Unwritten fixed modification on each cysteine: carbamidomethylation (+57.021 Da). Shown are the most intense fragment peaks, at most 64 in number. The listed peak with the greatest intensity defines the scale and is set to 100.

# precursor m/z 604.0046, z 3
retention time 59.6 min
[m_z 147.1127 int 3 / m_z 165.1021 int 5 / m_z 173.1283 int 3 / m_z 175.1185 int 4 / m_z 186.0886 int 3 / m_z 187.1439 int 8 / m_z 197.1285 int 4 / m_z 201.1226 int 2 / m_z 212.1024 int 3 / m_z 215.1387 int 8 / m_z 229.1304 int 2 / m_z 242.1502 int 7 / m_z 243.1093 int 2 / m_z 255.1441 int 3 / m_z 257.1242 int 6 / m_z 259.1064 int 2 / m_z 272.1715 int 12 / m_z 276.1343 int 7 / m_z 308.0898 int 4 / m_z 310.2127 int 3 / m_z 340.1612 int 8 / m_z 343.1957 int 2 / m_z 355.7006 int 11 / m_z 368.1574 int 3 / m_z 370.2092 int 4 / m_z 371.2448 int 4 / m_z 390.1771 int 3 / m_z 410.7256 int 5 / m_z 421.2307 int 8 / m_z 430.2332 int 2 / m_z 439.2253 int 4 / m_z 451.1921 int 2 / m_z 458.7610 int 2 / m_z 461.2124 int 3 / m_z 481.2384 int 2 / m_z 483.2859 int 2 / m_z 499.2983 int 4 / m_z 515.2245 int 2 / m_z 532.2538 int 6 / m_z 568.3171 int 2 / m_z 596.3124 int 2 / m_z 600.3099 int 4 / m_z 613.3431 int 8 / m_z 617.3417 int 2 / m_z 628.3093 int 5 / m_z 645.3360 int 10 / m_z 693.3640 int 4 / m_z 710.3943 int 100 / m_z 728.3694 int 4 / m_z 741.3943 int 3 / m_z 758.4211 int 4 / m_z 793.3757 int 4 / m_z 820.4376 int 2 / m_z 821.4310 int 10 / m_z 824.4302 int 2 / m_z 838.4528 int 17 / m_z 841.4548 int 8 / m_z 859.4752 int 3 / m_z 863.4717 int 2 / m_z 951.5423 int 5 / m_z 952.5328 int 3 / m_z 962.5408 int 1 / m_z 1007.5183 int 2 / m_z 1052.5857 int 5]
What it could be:
* FQNAALLTLQPNQVPR, confident, 99%
Modifications: none
Molecular formula: C81H132N24O23
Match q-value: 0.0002
Order not fixed by the main ion series: F1-Q2, Q13-V14
Assignments: 175.1185: y1 | 272.1715: y2 | 499.2983: y4 | 613.3431: y5 | 710.3943: y6 | 355.7006: y6^2 | 838.4528: y7 | 951.5423: y8 | 1052.5857: y9 | 276.1343: b2 | 390.1771: b3 | 461.2124: b4 | 532.2538: b5 | 645.3360: b6 | 758.4211: b7 | 859.4752: b8 | 255.1441: y2-NH3 | 596.3124: y5-NH3 | 693.3640: y6-NH3 | 821.4310: y7-NH3 | 259.1064: b2-NH3 | 515.2245: b5-NH3 | 628.3093: b6-NH3 | 741.3943: b7-NH3 | 841.4548: b8-H2O | 617.3417: a6 | 186.0886: internal-NA | 187.1439: internal-LT-CO | 197.1285: internal-VP | 212.1024: internal-PN | 215.1387: internal-LT | 242.1502: internal-LQ | 243.1093: internal-QN | 257.1242: internal-NAA | 340.1612: internal-QPN | 343.1957: internal-TLQ | 370.2092: internal-NAAL

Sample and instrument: The sample derives from Mus musculus. Conditions of this sample: genotype: wild type; material: platelet releasate; treatment: thrombin 0.5 U/ml; time: 5 min; sex: male. Peptides were generated by digestion with trypsin. Mass spectrometer Q Exactive HF, fragmentation HCD.